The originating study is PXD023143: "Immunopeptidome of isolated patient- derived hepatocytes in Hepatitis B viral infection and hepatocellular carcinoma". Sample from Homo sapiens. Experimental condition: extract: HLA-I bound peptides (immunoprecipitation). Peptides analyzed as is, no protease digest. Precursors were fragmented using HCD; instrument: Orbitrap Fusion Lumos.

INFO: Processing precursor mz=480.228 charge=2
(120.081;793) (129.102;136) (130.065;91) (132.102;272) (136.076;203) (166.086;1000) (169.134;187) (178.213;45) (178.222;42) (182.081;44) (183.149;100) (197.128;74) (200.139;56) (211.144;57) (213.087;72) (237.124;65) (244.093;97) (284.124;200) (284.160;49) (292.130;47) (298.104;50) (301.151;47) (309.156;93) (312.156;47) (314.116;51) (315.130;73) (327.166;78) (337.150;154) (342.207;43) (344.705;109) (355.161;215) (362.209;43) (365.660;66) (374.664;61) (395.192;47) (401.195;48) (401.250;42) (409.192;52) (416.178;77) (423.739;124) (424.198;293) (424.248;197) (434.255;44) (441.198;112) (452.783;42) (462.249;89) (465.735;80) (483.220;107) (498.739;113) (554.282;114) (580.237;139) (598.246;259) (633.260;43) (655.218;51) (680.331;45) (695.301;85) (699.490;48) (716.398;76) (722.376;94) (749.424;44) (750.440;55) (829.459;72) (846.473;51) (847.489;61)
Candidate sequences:
#1 [Gln->pyro-Glu]-QATAQDPVF: 0.99
Modifications: cyclisation to pyroglutamate on the N-terminus
Molecular formula: C43H62N10O15
Monoisotopic mass: 958.4396 Da
Share of listed intensity explained: 50%
Backbone bonds with an ion: 6 of 8
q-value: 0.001
From protein: Transformation/transcription domain-associated protein (TRRAP, Q9Y4A5)
Protein's organism: Homo sapiens
Residues the ladder does not order: Q1-T3
Ion assignments:
immonium F 120.081
y(1) 166.086
int PV-CO 169.134
int PV 197.128
int DP 213.087
int QD 244.093
b(3) 284.124
int TAQ 301.151
int DPV 312.156
int AQD 315.130
a(4) 327.166
b(4)-H2O 337.150
b(4) 355.161
y(3) 362.209
int TAQD 416.178
b(5) 483.220
b(6)-H2O 580.237
b(6) 598.246
b(7) 695.301